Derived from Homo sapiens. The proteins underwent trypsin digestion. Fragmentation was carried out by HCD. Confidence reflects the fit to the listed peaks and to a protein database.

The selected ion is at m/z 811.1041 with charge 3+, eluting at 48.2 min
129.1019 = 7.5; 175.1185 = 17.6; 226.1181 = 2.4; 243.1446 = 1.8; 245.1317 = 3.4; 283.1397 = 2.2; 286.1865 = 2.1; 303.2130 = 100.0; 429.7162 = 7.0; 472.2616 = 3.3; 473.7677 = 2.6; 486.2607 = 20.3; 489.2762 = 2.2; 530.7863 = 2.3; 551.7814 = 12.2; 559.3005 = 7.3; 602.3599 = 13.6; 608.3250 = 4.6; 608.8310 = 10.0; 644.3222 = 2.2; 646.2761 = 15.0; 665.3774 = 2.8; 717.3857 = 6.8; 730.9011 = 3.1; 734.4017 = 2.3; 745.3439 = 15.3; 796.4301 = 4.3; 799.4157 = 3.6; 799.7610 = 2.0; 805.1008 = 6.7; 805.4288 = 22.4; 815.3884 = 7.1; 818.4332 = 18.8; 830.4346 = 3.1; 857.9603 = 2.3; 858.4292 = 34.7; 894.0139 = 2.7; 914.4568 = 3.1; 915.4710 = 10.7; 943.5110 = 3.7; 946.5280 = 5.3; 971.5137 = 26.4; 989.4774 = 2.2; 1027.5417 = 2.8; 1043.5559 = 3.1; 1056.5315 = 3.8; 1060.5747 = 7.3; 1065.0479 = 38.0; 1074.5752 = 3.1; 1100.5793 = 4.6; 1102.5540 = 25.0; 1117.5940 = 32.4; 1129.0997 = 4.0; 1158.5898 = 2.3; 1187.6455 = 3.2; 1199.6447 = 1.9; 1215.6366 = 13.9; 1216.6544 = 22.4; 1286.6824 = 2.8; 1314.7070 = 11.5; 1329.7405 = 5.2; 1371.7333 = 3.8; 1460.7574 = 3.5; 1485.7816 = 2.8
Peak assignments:
175.12	y1+ +R
303.21	y2+ +K
489.28	y4+ +AD
602.36	y5+ +L
717.39	y6+ +D
818.43	y7+ +T
946.53	y8+ +K
473.77	y8++
1060.57	y9+ +N
530.79	y9++
1117.59	y10+ +G
559.30	y10++
1216.65	y11+ +V
608.83	y11++
1329.74	y12+ +L
665.38	y12++
730.90	y13++ +M
734.40	y20+++
646.28	b6+
745.34	b7+ +V
858.43	b8+ +I
429.72	b8++
971.51	b9+ +I
486.26	b9++
1102.55	b10+ +M
551.78	b10++
1215.64	b11+ +L
608.33	b11++
1314.71	b12+ +V
1371.73	b13+ +G
1485.78	b14+ +N
857.96	b16++ +KT
915.47	b17++ +D
1065.05	b20++ +LAD
1129.10	b21++ +K
286.19	y2-NH3+
1043.56	y9-NH3+
1199.64	y11-NH3+
1056.53	b20-NH3++
830.43	a8+
1187.65	a11+
805.10	parent-H2O+++
805.43	parent-NH3+++
243.14	int. NK
245.13	int. IM
Candidate sequences:
1) TERGSDVIIMLVGNKTDLADKR - almost certain
PTMs: none
Elemental formula: C102H179N31O35S
Share of listed intensity explained: 90%
Cleavages seen: 16 of 21
Order taken from the database: T1-E2, R3-D6, A19-D20